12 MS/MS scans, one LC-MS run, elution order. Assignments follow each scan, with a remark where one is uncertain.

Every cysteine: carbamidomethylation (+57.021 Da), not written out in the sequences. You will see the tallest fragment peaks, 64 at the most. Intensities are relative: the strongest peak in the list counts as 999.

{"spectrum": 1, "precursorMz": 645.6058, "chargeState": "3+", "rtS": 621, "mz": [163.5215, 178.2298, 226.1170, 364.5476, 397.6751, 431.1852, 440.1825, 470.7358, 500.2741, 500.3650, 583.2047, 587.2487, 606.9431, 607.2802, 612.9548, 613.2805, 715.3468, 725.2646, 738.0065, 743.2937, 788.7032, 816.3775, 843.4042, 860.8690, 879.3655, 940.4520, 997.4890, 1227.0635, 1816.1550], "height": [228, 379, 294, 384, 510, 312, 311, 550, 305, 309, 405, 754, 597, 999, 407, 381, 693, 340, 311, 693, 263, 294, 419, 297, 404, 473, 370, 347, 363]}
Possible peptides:
#1 GREEDSS(+79.97)PGPQSQSHRT (60%)
#2 GREEDS(+79.97)SPGPQSQSHRT (30%)
Same sequence; the site is what is uncertain.
Marked peaks, taking the likeliest candidate: 587.2487 -> b5, 743.2937 -> b7-H3PO4, 715.3468 -> y6, 470.7358 -> y8++, 940.4520 -> y8, 843.4042 -> y7, 612.9548 -> precursor-H3PO4+++, 997.4890 -> y9

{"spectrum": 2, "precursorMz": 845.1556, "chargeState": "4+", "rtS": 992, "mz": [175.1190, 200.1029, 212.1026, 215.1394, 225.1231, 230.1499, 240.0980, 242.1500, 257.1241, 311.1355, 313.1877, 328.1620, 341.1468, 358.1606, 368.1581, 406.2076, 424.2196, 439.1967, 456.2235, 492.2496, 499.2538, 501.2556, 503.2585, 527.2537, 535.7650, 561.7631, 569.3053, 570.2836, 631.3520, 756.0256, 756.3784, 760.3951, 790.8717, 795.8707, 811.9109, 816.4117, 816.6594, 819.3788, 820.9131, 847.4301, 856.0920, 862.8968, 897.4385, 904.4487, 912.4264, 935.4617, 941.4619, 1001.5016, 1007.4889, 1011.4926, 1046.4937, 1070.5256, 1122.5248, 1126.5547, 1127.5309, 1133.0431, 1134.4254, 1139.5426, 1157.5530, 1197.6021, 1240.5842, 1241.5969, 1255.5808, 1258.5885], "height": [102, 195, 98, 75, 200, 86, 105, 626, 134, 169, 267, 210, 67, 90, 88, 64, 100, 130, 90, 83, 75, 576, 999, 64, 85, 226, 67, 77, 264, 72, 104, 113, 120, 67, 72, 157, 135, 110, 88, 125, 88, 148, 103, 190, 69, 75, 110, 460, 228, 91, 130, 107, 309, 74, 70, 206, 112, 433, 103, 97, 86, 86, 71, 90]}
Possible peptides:
#1 IQAQQQATKPSKEVSGPNETSS(+79.97)PGSEKPSGSR (90%)
Marked peaks: 503.2585 -> y5, 242.1500 -> b2, 501.2556 -> y10++, 1001.5016 -> y10, 313.1877 -> b3, 631.3520 -> y6, 328.1620 -> int. QAQ, 225.1231 -> b2-NH3, 200.1029 -> int. QA, 904.4487 -> y9, 257.1241 -> int. QQ, 847.4301 -> y8, 760.3951 -> y7, 1070.5256 -> y11-H3PO4, 1157.5530 -> y12-H3PO4, 175.1190 -> y1, 424.2196 -> y8++, 212.1026 -> int. PN, 456.2235 -> int. QAQQ, 230.1499 -> int. TK, 535.7650 -> y11-H3PO4++, 492.2496 -> y10-H2O++, 499.2538 -> int. PGSEK, 341.1468 -> int. PNE, 569.3053 -> b5, 406.2076 -> y4

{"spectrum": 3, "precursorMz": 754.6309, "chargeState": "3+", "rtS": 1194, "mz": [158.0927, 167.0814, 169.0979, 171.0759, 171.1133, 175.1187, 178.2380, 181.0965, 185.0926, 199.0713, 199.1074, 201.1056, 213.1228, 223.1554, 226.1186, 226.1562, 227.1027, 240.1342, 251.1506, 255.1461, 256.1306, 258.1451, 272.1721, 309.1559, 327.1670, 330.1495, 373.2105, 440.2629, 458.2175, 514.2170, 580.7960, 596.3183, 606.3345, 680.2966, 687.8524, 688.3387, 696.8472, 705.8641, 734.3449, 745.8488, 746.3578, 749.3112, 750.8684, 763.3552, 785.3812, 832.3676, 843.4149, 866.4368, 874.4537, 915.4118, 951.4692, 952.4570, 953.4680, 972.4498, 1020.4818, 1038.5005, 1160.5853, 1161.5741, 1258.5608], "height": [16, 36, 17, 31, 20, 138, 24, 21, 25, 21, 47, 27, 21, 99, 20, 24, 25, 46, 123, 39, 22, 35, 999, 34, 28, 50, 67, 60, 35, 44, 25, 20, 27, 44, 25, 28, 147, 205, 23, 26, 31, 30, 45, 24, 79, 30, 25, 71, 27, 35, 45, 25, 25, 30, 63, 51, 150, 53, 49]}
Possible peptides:
#1 MPTQS(+79.97)DEEKSPS(+79.97)PTAEDPR (40%)
#2 MPTQSDEEKS(+79.97)PS(+79.97)PTAEDPR (30%)
#3 MPTQS(+79.97)DEEKS(+79.97)PSPTAEDPR (15%)
Same sequence; the site is what is uncertain.
Marked peaks, taking the likeliest candidate: 272.1721 -> y2, 175.1187 -> y1, 785.3812 -> y7, 330.1495 -> b3, 199.1074 -> int. PT, 240.1342 -> int. EK-H2O, 514.2170 -> int. PTAED, 255.1461 -> y2-NH3, 167.0814 -> int. SP-H2O, 258.1451 -> int. EK, 309.1559 -> int. PTQ-H2O, 327.1670 -> int. PTQ, 201.1056 -> a2, 185.0926 -> int. SP, 181.0965 -> int. PT-H2O, 171.1133 -> int. PT-CO, 158.0927 -> y1-NH3

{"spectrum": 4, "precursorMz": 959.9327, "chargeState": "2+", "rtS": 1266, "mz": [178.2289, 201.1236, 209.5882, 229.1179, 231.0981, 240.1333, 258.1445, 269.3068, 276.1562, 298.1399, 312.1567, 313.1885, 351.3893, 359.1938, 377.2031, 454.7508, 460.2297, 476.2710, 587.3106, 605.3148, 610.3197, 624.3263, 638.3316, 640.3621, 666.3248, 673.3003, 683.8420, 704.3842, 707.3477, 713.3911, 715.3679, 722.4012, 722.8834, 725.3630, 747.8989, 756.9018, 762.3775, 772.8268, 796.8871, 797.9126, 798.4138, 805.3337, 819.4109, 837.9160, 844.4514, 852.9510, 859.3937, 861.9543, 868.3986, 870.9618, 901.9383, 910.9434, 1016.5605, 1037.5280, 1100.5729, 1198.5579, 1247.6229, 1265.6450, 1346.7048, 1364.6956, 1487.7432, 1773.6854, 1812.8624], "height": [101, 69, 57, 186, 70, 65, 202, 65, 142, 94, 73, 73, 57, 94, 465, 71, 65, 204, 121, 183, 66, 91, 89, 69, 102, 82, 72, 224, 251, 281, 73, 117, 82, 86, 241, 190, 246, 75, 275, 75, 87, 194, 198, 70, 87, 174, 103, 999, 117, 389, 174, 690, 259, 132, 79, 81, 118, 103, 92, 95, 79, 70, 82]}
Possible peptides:
#1 LDS(+79.97)PSRS(+79.97)PSKVEVTEK (90%)
Marked peaks: 910.9434 -> precursor-H3PO4++, 377.2031 -> y3, 713.3911 -> y13-H3PO4++, 796.8871 -> y14-H3PO4++, 1016.5605 -> y9, 762.3775 -> y13++, 704.3842 -> y6, 476.2710 -> y4, 258.1445 -> y2-H2O, 805.3337 -> b7-H3PO4, 229.1179 -> b2, 605.3148 -> y5, 276.1562 -> y2, 587.3106 -> y5-H2O, 359.1938 -> y3-H2O, 298.1399 -> b3-H3PO4, 638.3316 -> b6-H3PO4, 313.1885 -> int. PSK, 231.0981 -> int. TE, 201.1236 -> a2, 640.3621 -> int. PSKVEV

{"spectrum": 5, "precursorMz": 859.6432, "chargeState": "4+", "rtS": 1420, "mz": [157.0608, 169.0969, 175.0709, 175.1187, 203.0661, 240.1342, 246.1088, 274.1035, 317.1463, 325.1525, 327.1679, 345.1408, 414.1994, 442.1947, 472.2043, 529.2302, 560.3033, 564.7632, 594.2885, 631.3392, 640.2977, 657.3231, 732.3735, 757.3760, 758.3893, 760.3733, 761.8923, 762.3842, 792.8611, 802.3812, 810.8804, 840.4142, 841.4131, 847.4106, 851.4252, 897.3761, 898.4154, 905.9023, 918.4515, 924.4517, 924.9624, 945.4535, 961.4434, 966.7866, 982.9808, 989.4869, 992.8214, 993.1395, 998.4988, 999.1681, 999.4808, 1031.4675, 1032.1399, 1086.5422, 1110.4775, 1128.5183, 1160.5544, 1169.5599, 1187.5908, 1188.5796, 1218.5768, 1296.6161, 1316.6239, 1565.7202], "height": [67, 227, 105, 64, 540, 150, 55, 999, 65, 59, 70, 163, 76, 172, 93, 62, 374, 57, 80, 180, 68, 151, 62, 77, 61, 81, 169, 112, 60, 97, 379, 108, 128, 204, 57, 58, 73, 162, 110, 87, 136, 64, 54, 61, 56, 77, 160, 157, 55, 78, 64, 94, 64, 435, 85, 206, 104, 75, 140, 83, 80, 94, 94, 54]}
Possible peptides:
#1 SDAAPAASDSKPSSAEPAPSS(+79.97)KETPAASEAPSSAAK (60%)
#2 SDAAPAASDSKPSSAEPAPS(+79.97)SKETPAASEAPSSAAK (10%)
Same sequence; the site is what is uncertain.
Marked peaks, taking the likeliest candidate: 274.1035 -> b3, 203.0661 -> b2, 1086.5422 -> y12, 560.3033 -> y6, 169.0969 -> int. AP, 847.4106 -> y9, 631.3392 -> y7, 442.1947 -> b5, 345.1408 -> b4, 240.1342 -> int. AAP, 1187.5908 -> y13, 918.4515 -> y10, 175.0709 -> a2, 1316.6239 -> y14, 472.2043 -> int. PSSAE, 760.3733 -> y8, 757.3760 -> y16-H3PO4++, 989.4869 -> y11, 414.1994 -> a5, 898.4154 -> y18++, 327.1679 -> int. PAAS, 317.1463 -> a4, 246.1088 -> a3

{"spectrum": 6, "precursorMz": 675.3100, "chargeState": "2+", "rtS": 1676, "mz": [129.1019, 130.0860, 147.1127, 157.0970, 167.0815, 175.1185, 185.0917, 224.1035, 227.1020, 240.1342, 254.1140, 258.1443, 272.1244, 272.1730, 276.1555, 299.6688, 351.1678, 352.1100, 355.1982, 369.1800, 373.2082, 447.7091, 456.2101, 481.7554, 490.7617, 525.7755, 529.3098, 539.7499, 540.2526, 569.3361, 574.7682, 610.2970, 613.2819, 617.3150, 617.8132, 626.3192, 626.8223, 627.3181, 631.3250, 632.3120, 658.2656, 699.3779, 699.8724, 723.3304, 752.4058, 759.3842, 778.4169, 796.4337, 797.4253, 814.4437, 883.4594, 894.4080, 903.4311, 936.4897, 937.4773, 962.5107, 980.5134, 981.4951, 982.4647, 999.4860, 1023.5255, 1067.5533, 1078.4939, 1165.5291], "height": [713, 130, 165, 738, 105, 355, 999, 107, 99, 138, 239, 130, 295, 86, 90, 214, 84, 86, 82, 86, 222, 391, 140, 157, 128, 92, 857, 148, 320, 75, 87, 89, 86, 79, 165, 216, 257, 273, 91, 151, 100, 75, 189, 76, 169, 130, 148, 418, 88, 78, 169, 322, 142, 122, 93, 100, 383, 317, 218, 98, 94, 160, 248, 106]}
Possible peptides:
#1 SPSPSPTS(+79.97)PGSLR (90%)
#2 SPSPSPT(+79.97)SPGSLR (10%)
Same sequence; the site is what is uncertain.
Marked peaks, taking the likeliest candidate: 185.0917 -> b2, 529.3098 -> y5, 157.0970 -> a2, 796.4337 -> y8-H3PO4, 447.7091 -> y8++, 980.5134 -> y10-H3PO4, 175.1185 -> y1, 894.4080 -> y8, 272.1244 -> b3, 627.3181 -> precursor-H3PO4++ 2nd isotope, 626.8223 -> precursor-H3PO4++ isotope, 1078.4939 -> y10, 254.1140 -> b3-H2O, 626.3192 -> precursor-H3PO4++, 299.6688 -> y6-H3PO4++, 883.4594 -> y9-H3PO4, 1067.5533 -> y11-H3PO4, 539.7499 -> y10++, 456.2101 -> b5, 240.1342 -> int. GSL-H2O, 258.1443 -> int. GSL, 490.7617 -> y10-H3PO4++, 1165.5291 -> y11, 167.0815 -> b2-H2O, 369.1800 -> b4, 351.1678 -> b4-H2O, 355.1982 -> int. PGSL, 723.3304 -> b8-H3PO4, 699.3779 -> y7-H3PO4

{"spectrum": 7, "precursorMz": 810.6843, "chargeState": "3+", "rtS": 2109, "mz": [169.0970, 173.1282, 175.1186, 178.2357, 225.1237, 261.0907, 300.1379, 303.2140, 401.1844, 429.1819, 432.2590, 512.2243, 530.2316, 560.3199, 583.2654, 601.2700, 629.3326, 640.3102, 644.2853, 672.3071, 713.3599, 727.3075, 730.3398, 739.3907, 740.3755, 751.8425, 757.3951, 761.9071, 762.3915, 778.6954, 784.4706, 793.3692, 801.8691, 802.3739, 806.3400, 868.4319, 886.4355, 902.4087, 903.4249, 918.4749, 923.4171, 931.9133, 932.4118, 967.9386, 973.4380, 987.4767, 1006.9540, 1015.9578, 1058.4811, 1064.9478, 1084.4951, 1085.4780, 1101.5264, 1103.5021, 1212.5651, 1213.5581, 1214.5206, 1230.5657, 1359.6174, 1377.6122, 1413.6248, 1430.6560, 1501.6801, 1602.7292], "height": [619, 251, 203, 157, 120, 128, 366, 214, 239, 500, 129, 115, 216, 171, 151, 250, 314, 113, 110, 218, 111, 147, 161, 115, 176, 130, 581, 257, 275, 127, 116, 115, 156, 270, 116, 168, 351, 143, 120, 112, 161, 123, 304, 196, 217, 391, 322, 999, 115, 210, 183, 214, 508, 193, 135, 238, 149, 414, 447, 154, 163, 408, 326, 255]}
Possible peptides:
#1 (+42.01)-MKPAMETAAEENTEQS(+79.97)QERK (99%)
Marked peaks: 1015.9578 -> y18-H3PO4++, 169.0970 -> int. PA, 757.3951 -> y6-H3PO4, 1101.5264 -> y9-H3PO4, 429.1819 -> int. PAME, 1359.6174 -> y11-H3PO4, 1230.5657 -> y10-H3PO4, 1430.6560 -> y12-H3PO4, 987.4767 -> y8-H3PO4, 300.1379 -> int. PAM, 886.4355 -> y7-H3PO4, 1501.6801 -> y13-H3PO4, 629.3326 -> y5-H3PO4, 802.3739 -> y14-H3PO4++ isotope, 1602.7292 -> y14-H3PO4, 601.2700 -> int. PAMETA, 973.4380 -> b9, 530.2316 -> int. PAMET, 303.2140 -> y2, 1085.4780 -> y8, 1064.9478 -> y18++, 1084.4951 -> b10-H2O, 560.3199 -> y4, 730.3398 -> b6, 801.8691 -> y14-H3PO4++, 583.2654 -> b5-H2O, 1214.5206 -> b11-NH3, 727.3075 -> y5, 902.4087 -> b8, 432.2590 -> y3, 261.0907 -> int. ME, 931.9133 -> y16-H3PO4++

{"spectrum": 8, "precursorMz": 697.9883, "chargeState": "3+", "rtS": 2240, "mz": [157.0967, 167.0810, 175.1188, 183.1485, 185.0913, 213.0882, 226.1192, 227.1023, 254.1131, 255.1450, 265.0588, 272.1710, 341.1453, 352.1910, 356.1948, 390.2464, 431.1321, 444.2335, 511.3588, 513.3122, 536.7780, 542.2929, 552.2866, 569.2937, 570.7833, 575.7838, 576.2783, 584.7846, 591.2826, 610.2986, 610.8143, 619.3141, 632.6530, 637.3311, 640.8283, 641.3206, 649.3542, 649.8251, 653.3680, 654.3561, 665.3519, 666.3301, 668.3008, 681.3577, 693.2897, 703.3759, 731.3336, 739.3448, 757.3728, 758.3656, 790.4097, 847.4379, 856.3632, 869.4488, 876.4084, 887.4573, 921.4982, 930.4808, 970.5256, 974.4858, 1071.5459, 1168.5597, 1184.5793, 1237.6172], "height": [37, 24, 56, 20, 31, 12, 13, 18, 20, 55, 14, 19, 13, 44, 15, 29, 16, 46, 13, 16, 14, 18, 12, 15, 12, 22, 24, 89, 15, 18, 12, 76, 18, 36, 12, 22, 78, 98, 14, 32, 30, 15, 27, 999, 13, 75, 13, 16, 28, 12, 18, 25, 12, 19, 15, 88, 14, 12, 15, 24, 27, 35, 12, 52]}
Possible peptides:
#1 MGPSSSPIPS(+79.97)PSPSPTDSKR (90%)
Marked peaks: 887.4573 -> y8, 619.3141 -> y12-H3PO4++, 703.3759 -> y6, 175.1188 -> y1, 1237.6172 -> y12-H3PO4, 444.2335 -> y8++, 352.1910 -> y6++, 390.2464 -> y3, 1071.5459 -> y10, 668.3008 -> y12++, 974.4858 -> y9, 869.4488 -> y8-H2O, 790.4097 -> y7, 739.3448 -> b8-H2O, 569.2937 -> int. PSSSPI, 570.7833 -> y11-H3PO4++

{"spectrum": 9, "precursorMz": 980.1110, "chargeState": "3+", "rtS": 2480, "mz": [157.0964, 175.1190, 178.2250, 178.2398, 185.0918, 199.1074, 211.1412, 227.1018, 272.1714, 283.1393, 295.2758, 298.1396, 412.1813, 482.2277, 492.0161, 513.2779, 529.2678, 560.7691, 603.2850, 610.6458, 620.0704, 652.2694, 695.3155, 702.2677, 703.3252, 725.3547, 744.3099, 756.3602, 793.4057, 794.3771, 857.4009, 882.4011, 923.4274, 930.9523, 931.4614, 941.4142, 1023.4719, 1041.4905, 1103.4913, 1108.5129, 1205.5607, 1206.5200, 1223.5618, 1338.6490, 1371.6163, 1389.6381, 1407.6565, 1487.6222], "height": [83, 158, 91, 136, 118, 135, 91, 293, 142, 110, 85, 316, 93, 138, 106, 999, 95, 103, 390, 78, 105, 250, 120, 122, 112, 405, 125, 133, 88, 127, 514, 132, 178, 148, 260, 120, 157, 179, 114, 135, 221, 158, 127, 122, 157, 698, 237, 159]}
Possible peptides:
#1 TPSKDQEAPSPEALPSPGQES(+79.97)PDGPSPR (90%)
Marked peaks: 513.2779 -> y5, 1389.6381 -> y14-H3PO4, 857.4009 -> b8, 725.3547 -> y7, 603.2850 -> y12-H3PO4++, 298.1396 -> int. EAP, 227.1018 -> int. PE, 652.2694 -> y12++, 1205.5607 -> y12-H3PO4, 1041.4905 -> b10, 923.4274 -> y9-H3PO4, 1487.6222 -> y14, 175.1190 -> y1, 1023.4719 -> b10-H2O, 272.1714 -> y2, 482.2277 -> int. PSPEA, 1108.5129 -> y11-H3PO4, 199.1074 -> b2, 794.3771 -> y8-H3PO4, 744.3099 -> y14++, 695.3155 -> y14-H3PO4++, 185.0918 -> int. PS, 283.1393 -> int. PGQ, 560.7691 -> b11-H2O++, 529.2678 -> b5, 412.1813 -> int. PGQE, 157.0964 -> int. PS-CO

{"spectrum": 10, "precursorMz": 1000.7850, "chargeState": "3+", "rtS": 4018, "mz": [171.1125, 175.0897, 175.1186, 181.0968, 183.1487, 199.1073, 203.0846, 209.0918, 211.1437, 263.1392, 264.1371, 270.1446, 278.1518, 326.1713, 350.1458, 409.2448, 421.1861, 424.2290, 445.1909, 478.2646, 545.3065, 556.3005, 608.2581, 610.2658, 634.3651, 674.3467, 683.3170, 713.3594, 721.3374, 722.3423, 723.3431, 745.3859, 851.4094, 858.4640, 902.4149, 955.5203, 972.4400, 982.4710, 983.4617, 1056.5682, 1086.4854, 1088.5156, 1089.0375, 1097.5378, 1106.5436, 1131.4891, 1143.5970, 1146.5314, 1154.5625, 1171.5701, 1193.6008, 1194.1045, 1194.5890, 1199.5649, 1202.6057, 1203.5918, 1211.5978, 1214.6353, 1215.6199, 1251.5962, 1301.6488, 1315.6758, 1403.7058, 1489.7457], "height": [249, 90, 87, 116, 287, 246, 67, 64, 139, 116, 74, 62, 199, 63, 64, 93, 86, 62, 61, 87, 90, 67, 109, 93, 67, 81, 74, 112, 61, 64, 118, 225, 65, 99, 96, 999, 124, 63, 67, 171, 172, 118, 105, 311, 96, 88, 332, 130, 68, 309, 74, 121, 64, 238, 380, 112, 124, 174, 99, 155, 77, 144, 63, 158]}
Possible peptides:
#1 MAPT(+79.97)PIPTRS(+79.97)PSDSSTASTPIAEQIER (25%)
#2 MAPTPIPTRS(+79.97)PS(+79.97)DSSTASTPIAEQIER (25%)
#3 MAPTPIPT(+79.97)RS(+79.97)PSDSSTASTPIAEQIER (20%)
Same sequence; the site is what is uncertain.
Marked peaks, taking the likeliest candidate: 955.5203 -> y8, 1143.5970 -> y10, 745.3859 -> y6, 1214.6353 -> y11, 1056.5682 -> y9, 1489.7457 -> y14, 1251.5962 -> y23-H2O++, 1315.6758 -> y12, 1146.5314 -> y21-H2O++, 858.4640 -> y7, 1106.5436 -> y21-H3PO4++, 409.2448 -> int. PIPT, 545.3065 -> y4, 175.0897 -> a2, 478.2646 -> y8++, 175.1186 -> y1, 674.3467 -> y5, 203.0846 -> b2

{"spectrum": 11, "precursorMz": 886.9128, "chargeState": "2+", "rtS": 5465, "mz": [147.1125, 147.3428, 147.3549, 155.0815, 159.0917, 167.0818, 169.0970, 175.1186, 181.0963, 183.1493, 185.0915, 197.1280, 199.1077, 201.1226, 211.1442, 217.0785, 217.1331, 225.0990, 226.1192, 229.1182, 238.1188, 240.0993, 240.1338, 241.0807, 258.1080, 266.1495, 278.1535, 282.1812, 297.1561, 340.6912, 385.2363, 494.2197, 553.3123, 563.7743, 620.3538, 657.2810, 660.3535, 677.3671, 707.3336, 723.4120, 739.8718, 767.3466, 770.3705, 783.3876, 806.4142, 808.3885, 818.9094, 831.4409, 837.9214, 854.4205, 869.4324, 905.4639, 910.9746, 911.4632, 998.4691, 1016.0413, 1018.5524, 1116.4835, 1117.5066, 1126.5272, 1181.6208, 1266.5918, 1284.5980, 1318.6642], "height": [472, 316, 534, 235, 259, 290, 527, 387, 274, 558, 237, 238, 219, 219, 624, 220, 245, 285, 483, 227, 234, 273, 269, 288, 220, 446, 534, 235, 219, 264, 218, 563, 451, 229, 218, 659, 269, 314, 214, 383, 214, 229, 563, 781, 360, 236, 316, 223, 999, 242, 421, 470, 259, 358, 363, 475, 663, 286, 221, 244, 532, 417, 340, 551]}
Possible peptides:
#1 T(+79.97)ICHYIVEAGASLMK (99%)
Marked peaks: 837.9214 -> precursor-H3PO4++, 1018.5524 -> y10, 657.2810 -> b5-H3PO4, 494.2197 -> b4-H3PO4, 770.3705 -> b6-H3PO4, 1318.6642 -> y12, 278.1535 -> y2, 1181.6208 -> y11, 147.1125 -> y1, 905.4639 -> y9, 869.4324 -> b7-H3PO4, 998.4691 -> b8-H3PO4, 806.4142 -> y8, 1284.5980 -> b12-H3PO4, 677.3671 -> y7, 240.0993 -> int. EAG-H2O, 1126.5272 -> b10-H3PO4, 197.1280 -> b2-H3PO4, 563.7743 -> b10-H3PO4++, 258.1080 -> int. EAG, 739.8718 -> y13++

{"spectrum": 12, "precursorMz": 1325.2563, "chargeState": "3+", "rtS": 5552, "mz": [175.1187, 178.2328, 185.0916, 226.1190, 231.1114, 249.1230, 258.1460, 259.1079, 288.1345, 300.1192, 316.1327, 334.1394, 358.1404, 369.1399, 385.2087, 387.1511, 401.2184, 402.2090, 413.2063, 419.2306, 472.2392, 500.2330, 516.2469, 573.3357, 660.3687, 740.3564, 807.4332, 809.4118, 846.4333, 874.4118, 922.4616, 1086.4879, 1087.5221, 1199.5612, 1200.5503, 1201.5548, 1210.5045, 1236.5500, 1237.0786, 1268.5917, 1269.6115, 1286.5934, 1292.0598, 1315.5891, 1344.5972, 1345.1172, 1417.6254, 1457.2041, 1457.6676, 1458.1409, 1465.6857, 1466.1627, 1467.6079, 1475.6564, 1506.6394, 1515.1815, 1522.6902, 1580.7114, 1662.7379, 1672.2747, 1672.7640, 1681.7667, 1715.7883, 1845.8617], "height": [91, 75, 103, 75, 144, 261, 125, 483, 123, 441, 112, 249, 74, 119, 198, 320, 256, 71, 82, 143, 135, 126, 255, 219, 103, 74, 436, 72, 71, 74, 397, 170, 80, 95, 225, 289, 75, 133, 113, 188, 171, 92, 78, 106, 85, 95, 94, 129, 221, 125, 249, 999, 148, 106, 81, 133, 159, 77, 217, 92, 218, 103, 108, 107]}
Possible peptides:
#1 EFGISPSDIPFSQGGGSRPDLS(+79.97)PSYDYDDFSPSITR (50%)
#2 EFGIS(+79.97)PSDIPFSQGGGSRPDLSPSYDYDDFSPSITR (15%)
#3 EFGISPSDIPFS(+79.97)QGGGSRPDLSPSYDYDDFSPSITR (10%)
#4 EFGISPSDIPFSQGGGS(+79.97)RPDLSPSYDYDDFSPSITR (10%)
Same sequence; the site is what is uncertain.
Marked peaks, taking the likeliest candidate: 259.1079 -> b2-H2O, 300.1192 -> int. PSD, 807.4332 -> y7, 922.4616 -> y8, 387.1511 -> int. SPSD, 1201.5548 -> y10 isotope, 249.1230 -> a2, 516.2469 -> b5-H2O, 334.1394 -> b3, 1200.5503 -> y10, 573.3357 -> y5, 1662.7379 -> y14, 385.2087 -> int. ISPS, 258.1460 -> int. GIS, 316.1327 -> b3-H2O, 1315.5891 -> y11, 660.3687 -> y6, 1199.5612 -> b24-H3PO4++, 175.1187 -> y1

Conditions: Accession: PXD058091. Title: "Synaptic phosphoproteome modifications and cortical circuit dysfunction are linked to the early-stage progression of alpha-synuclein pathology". Species: Mus musculus. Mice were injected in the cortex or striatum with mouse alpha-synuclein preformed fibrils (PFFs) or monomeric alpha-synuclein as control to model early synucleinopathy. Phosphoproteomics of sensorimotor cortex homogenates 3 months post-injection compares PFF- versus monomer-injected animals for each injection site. Proteolytic enzyme: trypsin. Precursors were fragmented using HCD; instrument: Orbitrap Fusion Lumos.